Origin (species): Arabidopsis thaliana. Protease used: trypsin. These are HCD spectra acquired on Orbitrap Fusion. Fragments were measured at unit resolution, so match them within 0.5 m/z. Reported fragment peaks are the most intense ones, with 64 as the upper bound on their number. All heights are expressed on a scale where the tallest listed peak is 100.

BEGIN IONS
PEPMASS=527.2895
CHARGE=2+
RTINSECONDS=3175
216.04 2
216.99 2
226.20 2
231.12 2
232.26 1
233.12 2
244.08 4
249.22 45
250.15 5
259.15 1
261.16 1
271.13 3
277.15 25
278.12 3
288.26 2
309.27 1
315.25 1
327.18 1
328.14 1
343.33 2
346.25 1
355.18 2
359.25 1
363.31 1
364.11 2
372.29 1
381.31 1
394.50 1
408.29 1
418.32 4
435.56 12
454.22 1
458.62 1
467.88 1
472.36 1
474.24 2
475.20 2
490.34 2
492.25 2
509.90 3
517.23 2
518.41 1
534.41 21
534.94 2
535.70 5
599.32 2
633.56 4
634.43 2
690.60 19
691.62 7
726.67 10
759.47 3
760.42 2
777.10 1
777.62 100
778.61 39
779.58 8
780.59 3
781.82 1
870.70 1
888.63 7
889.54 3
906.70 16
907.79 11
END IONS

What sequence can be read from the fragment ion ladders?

With m/z 527.2895 and charge 2+, the precursor has a neutral mass of 1052.564 Da.

The y ladder begins at 19.018 (water plus a proton) and is read from the C-terminus:
y2 288.26: +269.24 = possibly L/I + R (order not shown)
y3 435.56: +147.30 = F
y4 534.41: +98.85 = V
y5 633.56: +99.15 = V
y6 690.60: +57.04 = G
y7 777.62: +87.02 = S
y8 906.70: +129.08 = E
Remaining mass between the last y ion and MH+: 146.87 = F

Together the steps give FESGVVF<gap 269.24>, with each open stretch written as its mass.

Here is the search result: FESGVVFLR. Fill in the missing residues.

269.24: LR, 269.185 by calculation
The whole peptide comes to 1052.565 Da, against 1052.564 measured.

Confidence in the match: confident, 99%
Explained peaks: 249.22 is a2, 277.15 is b2, 288.26 is y2, 418.32 is y3-NH3, 435.56 is y3, 534.41 is y4, 633.56 is y5, 690.60 is y6, 691.62 is y6 M+1, 759.47 is y7-H2O, 777.62 is y7, 778.61 is y7 M+1, 888.63 is y8-H2O, 906.70 is y8, 907.79 is y8 M+1